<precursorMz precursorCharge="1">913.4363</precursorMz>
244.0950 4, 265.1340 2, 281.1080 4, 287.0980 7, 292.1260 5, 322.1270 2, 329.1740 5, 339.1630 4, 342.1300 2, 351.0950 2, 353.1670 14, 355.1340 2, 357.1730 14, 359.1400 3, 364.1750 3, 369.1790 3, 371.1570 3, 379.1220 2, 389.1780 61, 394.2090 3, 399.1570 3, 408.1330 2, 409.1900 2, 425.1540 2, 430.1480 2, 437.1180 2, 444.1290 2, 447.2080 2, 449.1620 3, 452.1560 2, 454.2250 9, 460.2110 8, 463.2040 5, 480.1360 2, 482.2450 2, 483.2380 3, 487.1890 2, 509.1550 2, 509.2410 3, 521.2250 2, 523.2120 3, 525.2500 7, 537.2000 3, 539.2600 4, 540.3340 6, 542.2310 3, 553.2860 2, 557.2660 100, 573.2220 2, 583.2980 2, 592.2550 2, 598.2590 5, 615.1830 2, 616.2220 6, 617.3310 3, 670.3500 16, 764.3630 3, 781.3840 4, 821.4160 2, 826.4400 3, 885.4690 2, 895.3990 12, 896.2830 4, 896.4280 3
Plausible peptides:
- NELPAPSW: 99%
Explained intensity: 54%
Cleavages seen: 5 of 7
Protein's organism: Homo sapiens
Peak labels: 292.1260 is y_2, 357.1730 is b_3, 389.1780 is y_3, 454.2250 is b_4, 460.2110 is y_4, 539.2600 is y_5-H2O, 557.2660 is y_5, 670.3500 is y_6, 781.3840 is y_7-H2O

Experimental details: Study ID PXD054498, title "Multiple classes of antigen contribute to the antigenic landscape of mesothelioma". Sample origin: Homo sapiens. Conditions of this sample: material: pleural effusion cells; clinical group: epithelioid malignant pleural mesothelioma; extract: HLA class I peptides (W6/32 immunoprecipitation). Protease digestion: not performed. Instrument = Bruker Daltonics timsTOF series.